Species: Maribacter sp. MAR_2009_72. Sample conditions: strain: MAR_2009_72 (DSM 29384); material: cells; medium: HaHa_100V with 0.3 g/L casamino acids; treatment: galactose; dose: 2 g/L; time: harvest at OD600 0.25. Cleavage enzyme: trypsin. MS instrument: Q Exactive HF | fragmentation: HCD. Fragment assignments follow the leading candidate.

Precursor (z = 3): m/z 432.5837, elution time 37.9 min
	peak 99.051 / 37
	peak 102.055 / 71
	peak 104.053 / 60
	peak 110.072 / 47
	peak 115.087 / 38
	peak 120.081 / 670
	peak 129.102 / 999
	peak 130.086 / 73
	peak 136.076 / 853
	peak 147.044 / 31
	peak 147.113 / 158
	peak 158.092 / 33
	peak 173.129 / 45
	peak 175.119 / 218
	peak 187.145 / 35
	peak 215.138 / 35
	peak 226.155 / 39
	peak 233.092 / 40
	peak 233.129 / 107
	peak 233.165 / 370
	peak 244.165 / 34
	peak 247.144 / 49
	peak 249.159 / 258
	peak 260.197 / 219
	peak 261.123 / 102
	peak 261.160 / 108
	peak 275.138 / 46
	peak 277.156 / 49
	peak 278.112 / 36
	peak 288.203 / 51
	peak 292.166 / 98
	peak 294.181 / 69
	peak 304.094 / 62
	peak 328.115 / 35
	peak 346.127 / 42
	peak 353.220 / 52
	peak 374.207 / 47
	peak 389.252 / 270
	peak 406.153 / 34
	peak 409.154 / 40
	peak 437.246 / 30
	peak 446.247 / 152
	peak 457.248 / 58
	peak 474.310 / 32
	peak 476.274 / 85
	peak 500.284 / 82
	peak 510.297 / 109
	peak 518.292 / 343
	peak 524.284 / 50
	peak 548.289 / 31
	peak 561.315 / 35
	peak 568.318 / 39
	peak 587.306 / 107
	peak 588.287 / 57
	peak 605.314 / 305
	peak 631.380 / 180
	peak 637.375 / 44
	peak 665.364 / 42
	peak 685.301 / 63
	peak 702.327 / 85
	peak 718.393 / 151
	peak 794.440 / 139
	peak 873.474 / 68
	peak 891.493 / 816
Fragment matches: 175.119 y1 +R; 288.203 y2 +I; 389.252 y3 +T; 518.292 y4 +E; 631.380 y5 +L; 794.440 y6 +Y; 891.493 y7 +P; 446.247 y7^2; 510.297 y8^2 +K; 277.156 b2 +LY; 665.364 b5 +KPY; 561.315 b9^2; 158.092 y1-17; 500.284 y4-18; 873.474 y7-18; 437.246 y7-18^2; 249.159 a2; 637.375 a5; 187.145 internal TI-28; 215.138 internal TI; 226.155 internal KP; 233.129 internal PY-28; 261.123 internal PY; 292.166 internal YK; 374.207 internal PYL; 102.055 imm(E); 136.076 imm(Y)
Best match: LYKPYLETIR
How sure: 99%
Other contenders: -
PTMs: none
Formula: C62H98N14O16
Calculated monoisotopic mass: 1294.7285 Da
Error: +0.6 ppm
Bond coverage: 8 of 9